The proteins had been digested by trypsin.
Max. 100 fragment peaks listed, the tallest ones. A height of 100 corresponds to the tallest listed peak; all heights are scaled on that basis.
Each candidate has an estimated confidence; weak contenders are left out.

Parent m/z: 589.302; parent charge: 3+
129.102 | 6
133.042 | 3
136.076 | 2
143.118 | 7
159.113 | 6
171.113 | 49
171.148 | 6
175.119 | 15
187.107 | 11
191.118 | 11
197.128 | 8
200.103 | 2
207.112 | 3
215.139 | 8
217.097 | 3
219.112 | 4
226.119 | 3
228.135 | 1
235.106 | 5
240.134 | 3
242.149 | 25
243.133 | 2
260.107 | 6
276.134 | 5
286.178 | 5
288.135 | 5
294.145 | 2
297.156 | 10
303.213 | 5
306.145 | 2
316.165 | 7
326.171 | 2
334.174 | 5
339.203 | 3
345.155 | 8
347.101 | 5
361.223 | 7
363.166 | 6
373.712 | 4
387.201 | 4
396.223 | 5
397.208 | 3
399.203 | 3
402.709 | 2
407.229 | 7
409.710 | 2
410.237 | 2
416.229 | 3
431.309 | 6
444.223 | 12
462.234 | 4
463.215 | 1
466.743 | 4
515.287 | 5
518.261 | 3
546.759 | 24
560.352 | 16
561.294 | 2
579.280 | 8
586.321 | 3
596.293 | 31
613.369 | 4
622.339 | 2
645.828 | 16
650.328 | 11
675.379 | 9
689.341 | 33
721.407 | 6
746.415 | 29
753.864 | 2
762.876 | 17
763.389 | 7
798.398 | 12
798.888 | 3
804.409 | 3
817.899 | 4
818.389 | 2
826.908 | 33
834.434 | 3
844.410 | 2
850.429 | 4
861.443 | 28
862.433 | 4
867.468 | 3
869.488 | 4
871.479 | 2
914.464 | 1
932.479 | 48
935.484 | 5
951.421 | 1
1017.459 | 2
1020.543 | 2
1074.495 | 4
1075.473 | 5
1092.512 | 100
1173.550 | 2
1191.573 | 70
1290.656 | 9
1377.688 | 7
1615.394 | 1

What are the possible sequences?
IGAFSVVC[Carbamidomethyl]ADADEKKR
Assignment confidence: high, 99%

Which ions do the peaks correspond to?
133.04 immonium C(cam), 143.12 a2, 159.11 internal SV-CO, 171.11 b2, 175.12 y1, 187.11 internal SV, 191.12 internal AF-CO, 207.11 internal FS-CO, 217.10 internal FS-H2O, 219.11 internal AF, 235.11 internal FS, 242.15 b3, 260.11 internal VC[Carbamidomethyl], 276.13 internal GAF, 286.18 internal SVV, 288.14 internal AFS-H2O, 303.21 y2, 306.15 internal AFS, 316.17 internal FSV-H2O, 334.17 internal FSV, 347.10 internal C[Carbamidomethyl]AD, 363.17 internal GAFS, 373.71 y6++, 431.31 y3, 466.74 y8++, 546.76 y9++, 560.35 y4, 596.29 y10++, 645.83 y11++, 675.38 y5, 689.34 y12++, 746.42 y6, 762.88 y13++, 798.40 y14++, 817.90 y15-H2O++, 818.39 y15-NH3++, 826.91 y15++, 844.41 y7-NH3, 861.44 y7, 914.46 y8-H2O, 932.48 y8, 1074.50 y9-H2O, 1092.51 y9, 1191.57 y10, 1290.66 y11, 1377.69 y12

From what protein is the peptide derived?
Aspartate aminotransferase (SMACR_08142, A0A8S8ZH96), residues 289 to 304.